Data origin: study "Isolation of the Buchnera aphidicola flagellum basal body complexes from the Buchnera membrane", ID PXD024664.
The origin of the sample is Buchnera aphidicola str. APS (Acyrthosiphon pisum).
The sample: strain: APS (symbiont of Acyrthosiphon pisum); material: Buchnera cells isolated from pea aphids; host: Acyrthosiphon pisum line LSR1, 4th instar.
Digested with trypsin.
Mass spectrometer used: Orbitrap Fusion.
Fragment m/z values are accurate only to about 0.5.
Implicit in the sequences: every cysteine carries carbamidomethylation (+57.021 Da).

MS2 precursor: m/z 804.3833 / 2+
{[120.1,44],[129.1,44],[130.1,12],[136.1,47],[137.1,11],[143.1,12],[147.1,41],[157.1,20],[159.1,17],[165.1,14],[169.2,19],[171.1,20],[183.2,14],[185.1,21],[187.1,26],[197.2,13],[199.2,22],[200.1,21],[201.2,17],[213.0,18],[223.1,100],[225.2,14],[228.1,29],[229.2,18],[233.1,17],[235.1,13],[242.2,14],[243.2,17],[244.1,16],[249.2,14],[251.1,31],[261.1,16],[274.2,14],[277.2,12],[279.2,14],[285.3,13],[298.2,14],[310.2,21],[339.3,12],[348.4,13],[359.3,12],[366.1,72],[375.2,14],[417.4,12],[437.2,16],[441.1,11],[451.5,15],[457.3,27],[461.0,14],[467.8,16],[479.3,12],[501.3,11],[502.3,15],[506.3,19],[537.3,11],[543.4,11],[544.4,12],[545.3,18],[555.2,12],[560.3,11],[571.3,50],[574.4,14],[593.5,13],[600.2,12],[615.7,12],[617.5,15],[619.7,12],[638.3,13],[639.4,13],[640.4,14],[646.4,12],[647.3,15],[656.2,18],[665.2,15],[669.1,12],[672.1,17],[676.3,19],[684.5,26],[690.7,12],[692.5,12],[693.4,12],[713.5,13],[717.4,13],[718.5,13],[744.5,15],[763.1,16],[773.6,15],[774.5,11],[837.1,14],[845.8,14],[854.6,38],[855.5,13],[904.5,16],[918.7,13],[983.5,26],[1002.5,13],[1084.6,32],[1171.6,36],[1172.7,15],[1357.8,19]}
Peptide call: SYDASTEGLINFYK [confident]
Mods: none; Elemental formula: C73H106N16O25; Precursor mass error: +0.3 ppm; Explained intensity: 39%; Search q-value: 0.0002; Precursor neutral mass: 1606.752 Da
Marked peaks:
ion	m/z
a2	223.1
b3	366.1
y4	571.3
imm. Y	136.1
imm. F	120.1
y1-H2O	129.1
y1	147.1
y7	854.6
y10	1171.6
y9	1084.6
b2	251.1
y3	457.3
y5	684.5
y8	983.5
y2	310.2
y12	1357.8
b5-H2O	506.3
b2-H2O	233.1
b4	437.2
y10 13C	1172.7
y7 13C	855.5